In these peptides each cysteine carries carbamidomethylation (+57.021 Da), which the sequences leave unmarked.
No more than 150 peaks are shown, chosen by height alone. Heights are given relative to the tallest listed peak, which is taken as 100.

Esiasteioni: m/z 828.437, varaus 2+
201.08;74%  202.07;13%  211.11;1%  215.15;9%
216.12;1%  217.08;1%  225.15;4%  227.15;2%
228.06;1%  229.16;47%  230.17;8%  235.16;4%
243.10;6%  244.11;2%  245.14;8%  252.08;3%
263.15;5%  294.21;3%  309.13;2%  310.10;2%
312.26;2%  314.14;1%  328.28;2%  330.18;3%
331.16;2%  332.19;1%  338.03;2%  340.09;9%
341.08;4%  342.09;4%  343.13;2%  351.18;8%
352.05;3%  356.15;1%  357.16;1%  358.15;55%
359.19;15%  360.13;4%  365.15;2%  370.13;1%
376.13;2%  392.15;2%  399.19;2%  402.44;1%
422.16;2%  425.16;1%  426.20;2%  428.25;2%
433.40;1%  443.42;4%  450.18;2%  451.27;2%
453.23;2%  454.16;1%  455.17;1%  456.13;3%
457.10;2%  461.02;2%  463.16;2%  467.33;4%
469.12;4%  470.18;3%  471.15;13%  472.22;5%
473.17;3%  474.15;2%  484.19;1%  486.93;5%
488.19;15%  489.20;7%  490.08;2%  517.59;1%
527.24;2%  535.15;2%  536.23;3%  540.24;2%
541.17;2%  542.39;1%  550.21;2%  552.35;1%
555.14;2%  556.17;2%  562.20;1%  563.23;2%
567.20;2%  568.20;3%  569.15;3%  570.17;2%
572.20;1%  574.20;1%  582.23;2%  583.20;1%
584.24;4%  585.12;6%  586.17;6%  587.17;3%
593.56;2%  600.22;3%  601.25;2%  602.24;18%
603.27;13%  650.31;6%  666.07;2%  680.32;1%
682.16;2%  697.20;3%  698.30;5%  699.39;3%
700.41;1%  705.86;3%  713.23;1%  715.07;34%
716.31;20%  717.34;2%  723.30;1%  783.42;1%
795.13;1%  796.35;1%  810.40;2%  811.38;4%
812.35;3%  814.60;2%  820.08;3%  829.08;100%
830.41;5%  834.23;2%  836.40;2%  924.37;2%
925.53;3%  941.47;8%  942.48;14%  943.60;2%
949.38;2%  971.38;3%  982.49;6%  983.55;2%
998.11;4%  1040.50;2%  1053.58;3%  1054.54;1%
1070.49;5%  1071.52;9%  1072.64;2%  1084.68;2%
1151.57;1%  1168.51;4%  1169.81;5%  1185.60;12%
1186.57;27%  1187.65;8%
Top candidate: DIEIDELIINHGFK (confidence 0.99)
Explained intensity: 40% | Bonds covered: 9 of 13 | From protein: Ferredoxin--NADP reductase 1 (ycgT, O31475) | Protein positions: 238-251 | Measured neutral mass: 1654.859 Da | Stretches of unproven order: D1-I2, F13-K14
Assigned peaks: 294.21 y2 | 351.18 y3 | 488.19 y4 | 602.24 y5 | 1070.49 y9 | 1185.60 y10 | 229.16 b2 | 358.15 b3 | 471.15 b4 | 586.17 b5 | 715.07 b6 | 585.12 y5-NH3 | 340.09 b3-H2O | 453.23 b4-H2O | 568.20 b5-H2O | 201.08 a2 | 330.18 a3 | 359.19 b3 isotope | 472.22 b4 isotope | 489.20 y4 isotope

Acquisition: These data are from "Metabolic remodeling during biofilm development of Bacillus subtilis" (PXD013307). Sample species: Bacillus subtilis subsp. subtilis NCIB 3610 = ATCC 6051 = DSM 10. Conditions of this sample: strain: NCIB 3610; material: pellicle biofilm cells; time: 28 h. Proteins were digested with trypsin. Fragment ions were generated by HCD. Low-resolution MS/MS; allow 0.5 m/z on fragment masses.